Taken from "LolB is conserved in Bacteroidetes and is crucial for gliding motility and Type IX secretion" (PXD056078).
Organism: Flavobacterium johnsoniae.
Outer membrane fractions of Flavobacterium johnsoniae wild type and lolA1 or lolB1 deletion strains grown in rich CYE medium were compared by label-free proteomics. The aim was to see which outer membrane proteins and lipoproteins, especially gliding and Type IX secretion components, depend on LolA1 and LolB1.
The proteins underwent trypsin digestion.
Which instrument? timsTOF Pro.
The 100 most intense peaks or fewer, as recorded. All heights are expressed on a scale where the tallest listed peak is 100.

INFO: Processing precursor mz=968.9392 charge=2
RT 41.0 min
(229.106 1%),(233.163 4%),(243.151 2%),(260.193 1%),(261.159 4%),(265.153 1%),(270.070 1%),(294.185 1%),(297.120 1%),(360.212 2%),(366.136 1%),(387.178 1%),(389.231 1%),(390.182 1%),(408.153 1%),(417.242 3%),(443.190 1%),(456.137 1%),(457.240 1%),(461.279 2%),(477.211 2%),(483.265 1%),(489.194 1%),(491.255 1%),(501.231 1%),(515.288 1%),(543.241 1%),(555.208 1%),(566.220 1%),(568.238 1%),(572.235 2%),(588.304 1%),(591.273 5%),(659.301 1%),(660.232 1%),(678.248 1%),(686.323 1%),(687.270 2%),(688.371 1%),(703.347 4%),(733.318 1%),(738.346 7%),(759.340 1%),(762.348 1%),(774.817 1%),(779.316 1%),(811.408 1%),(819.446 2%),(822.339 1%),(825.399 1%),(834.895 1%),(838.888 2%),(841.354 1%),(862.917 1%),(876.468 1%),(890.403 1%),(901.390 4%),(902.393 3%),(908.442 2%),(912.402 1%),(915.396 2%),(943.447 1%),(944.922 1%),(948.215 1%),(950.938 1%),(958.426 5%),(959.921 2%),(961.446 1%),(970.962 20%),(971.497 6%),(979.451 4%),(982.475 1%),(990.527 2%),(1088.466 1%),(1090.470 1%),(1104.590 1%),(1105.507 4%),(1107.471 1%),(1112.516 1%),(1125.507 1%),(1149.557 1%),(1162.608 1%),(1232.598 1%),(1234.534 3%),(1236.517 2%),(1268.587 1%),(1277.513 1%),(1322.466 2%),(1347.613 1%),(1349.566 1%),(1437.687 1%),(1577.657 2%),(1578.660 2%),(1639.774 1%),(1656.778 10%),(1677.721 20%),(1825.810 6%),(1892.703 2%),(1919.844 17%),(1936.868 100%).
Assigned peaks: y5 at 591.273; y6 at 738.346; y7 at 901.390; y8 at 958.426; y9 at 1105.507; y10 at 1234.534; y11 at 1349.566; y14 at 1577.657; y16++ at 912.402; b2 at 261.159; b4 at 417.242; b6 at 588.304; b7 at 703.347; b9 at 979.451; y9-NH3 at 1088.466; b2-H2O at 243.151; b7-NH3 at 686.323; b9-H2O at 961.446; a2 at 233.163; prec-H2O++ at 959.921; prec at 1936.868; y7 isotope at 902.393; y14 isotope at 1578.660
Candidate: IFVGGNDEFGYFNSDQK, probability 99%
Modifications: none | Mass error: -0.0 ppm | Matched intensity: 50% | Backbone bonds with an ion: 11 of 16 | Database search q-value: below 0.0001 | Stretches of unproven order: G5-N6, N13-K17